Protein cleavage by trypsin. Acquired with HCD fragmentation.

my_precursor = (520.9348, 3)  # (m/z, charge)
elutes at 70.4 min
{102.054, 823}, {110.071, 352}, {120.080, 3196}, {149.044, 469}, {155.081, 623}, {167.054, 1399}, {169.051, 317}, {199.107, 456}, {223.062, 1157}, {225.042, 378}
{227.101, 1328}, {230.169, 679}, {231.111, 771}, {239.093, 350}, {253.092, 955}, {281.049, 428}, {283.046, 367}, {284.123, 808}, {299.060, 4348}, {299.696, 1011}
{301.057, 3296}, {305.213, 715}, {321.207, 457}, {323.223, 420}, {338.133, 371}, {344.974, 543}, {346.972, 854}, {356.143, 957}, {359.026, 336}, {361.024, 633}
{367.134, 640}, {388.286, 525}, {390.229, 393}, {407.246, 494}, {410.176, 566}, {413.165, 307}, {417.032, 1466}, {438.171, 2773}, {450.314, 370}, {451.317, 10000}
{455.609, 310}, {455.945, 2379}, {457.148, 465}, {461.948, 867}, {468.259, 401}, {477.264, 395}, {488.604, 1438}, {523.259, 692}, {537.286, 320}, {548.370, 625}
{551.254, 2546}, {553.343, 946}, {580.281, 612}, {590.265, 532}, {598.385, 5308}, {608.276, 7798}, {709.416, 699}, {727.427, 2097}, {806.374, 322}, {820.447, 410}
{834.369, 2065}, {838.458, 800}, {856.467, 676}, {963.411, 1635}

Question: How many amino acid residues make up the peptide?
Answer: It contains 12 residues.

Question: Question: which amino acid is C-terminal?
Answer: Lysine (K).

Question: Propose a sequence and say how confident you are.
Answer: DHGGALGPEEFK[TMTpro], 99%

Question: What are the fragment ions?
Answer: 451.317 = y1, 608.276 = b7, 598.385 = y2, 120.080 = immonium F, 438.171 = b5, 551.254 = b6, 727.427 = y3, 834.369 = b9, 963.411 = b10, 227.101 = int(PE), 299.696 = y2^2, 356.143 = int(PEE), 253.092 = b2, 102.054 = immonium E, 284.123 = int(GPE), 838.458 = y4-H2O, 305.213 = tag ion, 709.416 = y3-H2O, 523.259 = a6, 856.467 = y4, 367.134 = b4, 155.081 = int(GP), 580.281 = a7, 410.176 = a5, 590.265 = b7-H2O, 199.107 = int(PE-CO), 468.259 = y5-H2O^2, 477.264 = y5^2, 338.133 = int(PEE-H2O), 110.071 = immonium H, 806.374 = a9, 413.165 = int(GPEE)

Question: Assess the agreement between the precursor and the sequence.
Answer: From the calculated m/z, 520.9374, an error of -5.0 ppm follows.

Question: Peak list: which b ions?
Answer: b2, b4, b5, b6, b7, b9 and b10.

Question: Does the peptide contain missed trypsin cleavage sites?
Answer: It has none.